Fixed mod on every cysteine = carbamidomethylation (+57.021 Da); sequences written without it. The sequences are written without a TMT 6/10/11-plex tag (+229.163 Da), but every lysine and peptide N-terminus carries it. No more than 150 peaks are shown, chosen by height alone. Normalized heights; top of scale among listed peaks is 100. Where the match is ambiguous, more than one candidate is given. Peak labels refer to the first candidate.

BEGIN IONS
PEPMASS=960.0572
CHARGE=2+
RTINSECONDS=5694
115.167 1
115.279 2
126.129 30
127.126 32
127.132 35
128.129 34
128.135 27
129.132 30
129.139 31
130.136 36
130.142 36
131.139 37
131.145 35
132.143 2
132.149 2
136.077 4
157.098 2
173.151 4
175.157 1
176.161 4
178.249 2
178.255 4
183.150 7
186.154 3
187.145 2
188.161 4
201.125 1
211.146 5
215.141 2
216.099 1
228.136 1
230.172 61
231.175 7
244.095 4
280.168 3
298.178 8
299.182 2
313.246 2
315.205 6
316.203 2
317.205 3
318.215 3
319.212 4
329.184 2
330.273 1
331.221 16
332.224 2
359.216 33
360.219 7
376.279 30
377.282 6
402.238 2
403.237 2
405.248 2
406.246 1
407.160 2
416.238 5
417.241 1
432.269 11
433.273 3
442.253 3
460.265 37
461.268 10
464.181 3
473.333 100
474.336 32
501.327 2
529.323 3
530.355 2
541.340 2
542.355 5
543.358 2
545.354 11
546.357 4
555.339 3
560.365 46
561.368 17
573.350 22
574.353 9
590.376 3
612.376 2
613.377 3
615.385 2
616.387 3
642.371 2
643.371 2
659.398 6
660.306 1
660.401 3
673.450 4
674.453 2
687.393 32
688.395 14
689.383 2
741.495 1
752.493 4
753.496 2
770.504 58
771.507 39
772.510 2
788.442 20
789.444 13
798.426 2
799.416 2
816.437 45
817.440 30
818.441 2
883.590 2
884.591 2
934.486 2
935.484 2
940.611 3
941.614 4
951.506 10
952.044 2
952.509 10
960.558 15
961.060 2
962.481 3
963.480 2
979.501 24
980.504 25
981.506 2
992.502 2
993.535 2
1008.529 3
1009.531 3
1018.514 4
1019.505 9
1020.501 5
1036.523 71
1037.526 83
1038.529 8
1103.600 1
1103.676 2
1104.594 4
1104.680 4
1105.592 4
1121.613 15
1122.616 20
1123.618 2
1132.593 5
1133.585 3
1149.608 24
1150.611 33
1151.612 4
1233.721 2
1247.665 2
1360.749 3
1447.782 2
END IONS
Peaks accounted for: 126.129 tag reporter, 127.126 tag reporter, 127.132 tag reporter, 128.129 tag reporter, 128.135 tag reporter, 129.132 tag reporter, 129.139 tag reporter, 130.136 tag reporter, 130.142 tag reporter, 131.139 tag reporter, 131.145 tag reporter, 132.143 tag reporter+i, 132.149 tag reporter+i, 136.077 immonium Y, 183.150 internal IP-CO, 187.145 internal TL-CO, 201.125 internal IS, 211.146 internal IP, 215.141 internal TL, 216.099 internal NE-CO, 228.136 internal LN, 230.172 tag ion, 231.175 tag ion+i, 244.095 internal NE, 280.168 internal PIS-H2O, 298.178 internal PIS, 299.182 internal PIS+i, 329.184 internal TLN, 331.221 a1, 332.224 a1+i, 359.216 b1, 360.219 b1+i, 376.279 y1, 377.282 y1+i, 407.160 internal NEY, 432.269 a2, 433.273 a2+i, 442.253 b2-H2O, 460.265 b2, 461.268 b2+i, 464.181 internal NEYG, 473.333 y2, 474.336 y2+i, 542.355 y3-H2O, 543.358 y3-H2O+i, 545.354 a3, 546.357 a3+i, 555.339 b3-H2O, 560.365 y3, 561.368 y3+i, 573.350 b3, 574.353 b3+i, 659.398 a4, 660.401 a4+i, 673.450 y4, 674.453 y4+i, 687.393 b4, 688.395 b4+i, 752.493 y5-H2O, 753.496 y5-H2O+i, 770.504 y5, 771.507 y5+i, 772.510 y5+2i, 788.442 a5, 789.444 a5+i, 798.426 b5-H2O, 799.416 b5-NH3, 816.437 b5, 817.440 b5+i, 818.441 b5+2i, 883.590 y6, 884.591 y6+i, 940.611 y7, 951.506 a6, 952.509 a6+i, 962.481 b6-NH3, 963.480 b6-NH3+i, 979.501 b6, 980.504 b6+i, 981.506 b6+2i, 1008.529 a7, 1009.531 a7+i, 1018.514 b7-H2O, 1019.505 b7-NH3, 1020.501 b7-NH3+i, 1036.523 b7, 1037.526 b7+i, 1038.529 b7+2i, 1103.676 y8, 1121.613 a8, 1122.616 a8+i, 1123.618 a8+2i, 1149.608 b8, 1150.611 b8+i, 1151.612 b8+2i
Best candidate: ETLNEYGIPISPK, almost certain
Modifications: only the fixed ones
Elemental formula: C82[13C]8H145N17[15N]2O26
Calculated monoisotopic mass: 1918.0817 Da
Bonds covered: 12 of 12
From protein: Uncharacterized protein (Dhaf_3280, B8G2E8)
Position in protein: 184-196
Neutral mass: 1918.100 Da

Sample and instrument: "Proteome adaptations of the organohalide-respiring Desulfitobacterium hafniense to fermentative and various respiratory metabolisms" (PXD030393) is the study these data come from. The material is from Desulfitobacterium hafniense DCB-2. Recorded for this sample: strain: DCB-2; material: cells; extract: OFF-Gel peptide fraction; fraction: 02. Protein digestion was performed with trypsin. Fragmentation by HCD; spectra measured on Orbitrap Fusion Lumos.